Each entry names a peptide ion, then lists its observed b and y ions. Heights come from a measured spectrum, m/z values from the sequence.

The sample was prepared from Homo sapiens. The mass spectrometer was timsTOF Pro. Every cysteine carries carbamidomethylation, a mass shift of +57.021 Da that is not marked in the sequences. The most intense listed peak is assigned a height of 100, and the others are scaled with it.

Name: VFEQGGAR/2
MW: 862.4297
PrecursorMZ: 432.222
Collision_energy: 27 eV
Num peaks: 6
303.178 33 y3+
360.199 44 y4+
488.258 48 y5+
617.300 85 y6+
618.288 16 b6+
764.369 100 y7+

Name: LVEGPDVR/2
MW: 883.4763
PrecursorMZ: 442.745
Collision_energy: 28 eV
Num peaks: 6
274.187 100 y2+
389.214 20 y3+
486.267 28 y4+
543.289 64 y5+
672.331 39 y6+
771.400 30 y7+

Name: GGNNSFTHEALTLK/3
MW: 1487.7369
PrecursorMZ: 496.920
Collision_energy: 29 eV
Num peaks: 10
361.245 40 y3+
530.295 34 y9++
573.811 100 y10++
577.237 22 b6+
630.833 54 y11++
674.408 23 y6+
811.467 14 y7+
912.515 43 y8+
1146.615 4 y10+
1229.555 24 b12+